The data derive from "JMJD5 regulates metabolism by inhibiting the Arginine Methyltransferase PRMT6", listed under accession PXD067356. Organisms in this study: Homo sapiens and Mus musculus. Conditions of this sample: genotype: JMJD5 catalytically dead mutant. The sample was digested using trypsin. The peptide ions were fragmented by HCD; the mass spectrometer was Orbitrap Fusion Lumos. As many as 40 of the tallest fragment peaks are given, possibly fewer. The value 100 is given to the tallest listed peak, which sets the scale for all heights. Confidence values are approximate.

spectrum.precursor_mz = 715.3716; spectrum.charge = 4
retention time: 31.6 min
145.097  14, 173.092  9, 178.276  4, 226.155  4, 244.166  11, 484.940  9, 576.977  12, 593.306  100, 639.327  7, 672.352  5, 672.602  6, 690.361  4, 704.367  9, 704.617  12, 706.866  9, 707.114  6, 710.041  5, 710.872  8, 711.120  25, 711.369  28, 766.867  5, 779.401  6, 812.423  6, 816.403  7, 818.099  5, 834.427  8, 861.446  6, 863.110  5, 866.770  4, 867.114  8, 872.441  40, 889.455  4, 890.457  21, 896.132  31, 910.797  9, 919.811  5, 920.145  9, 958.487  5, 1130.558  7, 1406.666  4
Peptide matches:
#1 TASFVARNGPEFEARIRQNEINNPK, 0.90
Modifications: none
Elemental formula: C123H196N40O39
Calculated monoisotopic mass: 2857.4583 Da
Explained intensity: 52%
Bond coverage: 8 of 24
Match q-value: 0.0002
Precursor neutral mass: 2857.457 Da
Peak assignments: y2 244.17, y12^3 484.94, y14^3 576.98, y21^3 818.10, y22^3 867.11, y23^3 896.13, y23^4 672.35, y24^3 919.81, b2 173.09, b11 1130.56, b13 1406.67, b22^3 834.43, b23^3 872.44, y2-18 226.16, a2 145.10, parent-18^4 710.87, parent-17^4 711.12, y23^4+i 672.60, parent-17^4+i 711.37, y24^3+i 920.15